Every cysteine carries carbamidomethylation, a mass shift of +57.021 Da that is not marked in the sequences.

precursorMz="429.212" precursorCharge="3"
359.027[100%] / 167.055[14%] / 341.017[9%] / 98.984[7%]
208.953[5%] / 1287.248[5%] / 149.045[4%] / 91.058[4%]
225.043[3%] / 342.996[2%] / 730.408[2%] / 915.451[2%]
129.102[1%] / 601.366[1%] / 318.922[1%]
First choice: CPLPQEEEKR
Reliability: low, 60%
Lower-ranked matches: other (low, 40%)
Interpreted peaks: 915.451 is y7

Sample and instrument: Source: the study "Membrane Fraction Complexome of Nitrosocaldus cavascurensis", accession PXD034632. Organism(s): Candidatus Nitrosocaldus cavascurensis. Sample details: material: cell membrane fraction; medium: freshwater medium with 1 mM ammonium chloride and 1 mM pyruvate; setting: bioreactor batch culture at 68 °C, pH 7.0; extract: n-dodecyl-beta-D-maltoside solubilized membrane proteins, blue-native PAGE gel bands. The proteins underwent trypsin digestion. The mass spectrometer was Q Exactive HF. Fragment peaks have been charge-reduced to 1+ wherever their charge could be determined.